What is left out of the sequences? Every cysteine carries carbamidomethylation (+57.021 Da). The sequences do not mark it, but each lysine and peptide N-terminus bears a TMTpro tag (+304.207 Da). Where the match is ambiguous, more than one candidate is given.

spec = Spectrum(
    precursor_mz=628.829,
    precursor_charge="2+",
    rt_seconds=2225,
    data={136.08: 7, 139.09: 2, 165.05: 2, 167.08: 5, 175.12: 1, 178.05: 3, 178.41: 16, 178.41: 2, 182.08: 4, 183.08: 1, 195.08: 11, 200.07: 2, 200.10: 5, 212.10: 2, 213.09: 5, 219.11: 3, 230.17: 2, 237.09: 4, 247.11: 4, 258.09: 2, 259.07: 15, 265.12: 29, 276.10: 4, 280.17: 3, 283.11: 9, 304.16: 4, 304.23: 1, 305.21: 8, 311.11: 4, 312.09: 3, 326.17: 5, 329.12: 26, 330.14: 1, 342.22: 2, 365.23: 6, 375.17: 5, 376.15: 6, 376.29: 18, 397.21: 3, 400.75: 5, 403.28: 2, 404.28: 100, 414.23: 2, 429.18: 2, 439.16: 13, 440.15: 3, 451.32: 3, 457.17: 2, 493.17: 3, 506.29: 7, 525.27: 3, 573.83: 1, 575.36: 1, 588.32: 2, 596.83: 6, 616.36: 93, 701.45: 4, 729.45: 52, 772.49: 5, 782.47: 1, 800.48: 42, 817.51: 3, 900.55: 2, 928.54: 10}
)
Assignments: b(1) 404.28 | b(3) 616.36 | b(4) 729.45 | b(5) 800.48 | y(2)-64 265.12 | y(2) 329.12 | a(1) 376.29 | y(3)-18 439.16 | b(6) 928.54 | whole tag 305.21 | imm Y 136.08 | precursor-64(2+) 596.83 | internal AQ 200.10 | internal PDL 326.17 | internal PD 213.09 | a(5) 772.49 | internal QM[Oxidation] 276.10 | y(2)-18 311.11 | a(4) 701.45 | y(1) 182.08 | y(3)-17 440.15 | internal PDLAQ 525.27 | internal PDLA 397.21 | a(6) 900.55 | y(3) 457.17 | b(5)-18 782.47
Potential peptides:
1. VPDLAQM[Oxidation]Y (secure)
Modifications: oxidation on M7 | Molecular formula: C50[13C]7H90N10[15N]2O17S | Bonds covered: 6 of 7 | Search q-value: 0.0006 | Source protein: Cullin-4A (CUL4A, Q13619) | Residues: 316-323 | Protein's organism: Homo sapiens | Termini: one end was not made by the enzyme | Order taken from the database: P2-D3

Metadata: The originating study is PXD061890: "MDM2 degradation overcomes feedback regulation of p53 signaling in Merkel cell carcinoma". The origin of the sample is Homo sapiens. Digestion enzyme: trypsin. How were the spectra acquired? On Orbitrap Fusion Lumos, using HCD.